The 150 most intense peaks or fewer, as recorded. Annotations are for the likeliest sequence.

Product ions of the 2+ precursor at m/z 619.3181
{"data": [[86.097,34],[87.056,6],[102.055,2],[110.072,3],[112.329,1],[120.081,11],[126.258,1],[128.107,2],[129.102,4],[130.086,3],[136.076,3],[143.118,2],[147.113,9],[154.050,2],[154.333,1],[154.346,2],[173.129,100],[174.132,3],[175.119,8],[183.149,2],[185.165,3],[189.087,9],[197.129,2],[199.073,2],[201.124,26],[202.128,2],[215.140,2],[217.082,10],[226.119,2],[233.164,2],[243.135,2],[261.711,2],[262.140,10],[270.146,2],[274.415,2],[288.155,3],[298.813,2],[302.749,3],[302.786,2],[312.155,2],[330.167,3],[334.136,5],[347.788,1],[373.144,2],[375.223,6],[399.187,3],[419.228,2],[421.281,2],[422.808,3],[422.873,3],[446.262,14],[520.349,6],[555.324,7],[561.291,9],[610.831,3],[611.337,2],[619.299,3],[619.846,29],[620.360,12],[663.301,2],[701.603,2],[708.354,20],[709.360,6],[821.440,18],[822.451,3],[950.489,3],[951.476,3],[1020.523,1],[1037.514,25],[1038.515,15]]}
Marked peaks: 147.113 is y1, 262.140 is y2, 375.223 is y3, 446.262 is y4, 561.291 is y5, 708.354 is y6, 821.440 is y7, 950.489 is y8, 1037.514 is y9, 201.124 is b2, 288.155 is b3, 129.102 is y1-H2O, 130.086 is y1-NH3, 270.146 is b3-H2O, 399.187 is b4-H2O, 173.129 is a2, 189.087 is internal-SE-CO, 199.073 is internal-SE-H2O, 215.140 is internal-EL-CO, 217.082 is internal-SE, 243.135 is internal-EL, 312.155 is internal-LSE-H2O, 330.167 is internal-LSE, 86.097 is imm. L/I, 102.055 is imm. E, 120.081 is imm. F, 174.132 is a2 isotope, 202.128 is b2 isotope, 709.360 is y6 isotope, 822.451 is y7 isotope, 1038.515 is y9 isotope
Leading candidate: SLSELFDALDK, very strong, 99%
Modified residues: none; Theoretical neutral mass: 1236.6238 Da; Explained intensity: 72%; Cleavages seen: 9 of 10; Order not fixed by the main ion series: S1-L2

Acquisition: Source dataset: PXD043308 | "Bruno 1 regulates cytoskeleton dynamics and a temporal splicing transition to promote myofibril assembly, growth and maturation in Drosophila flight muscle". The sample was taken from Drosophila melanogaster. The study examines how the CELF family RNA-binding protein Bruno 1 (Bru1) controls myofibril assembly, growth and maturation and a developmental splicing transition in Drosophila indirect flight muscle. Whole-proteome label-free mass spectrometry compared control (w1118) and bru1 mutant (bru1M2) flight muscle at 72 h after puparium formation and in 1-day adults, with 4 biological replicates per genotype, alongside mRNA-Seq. Recorded for this sample: material: flight muscle. The protease used was trypsin. The spectra come from Q Exactive HF, and fragmentation was by HCD.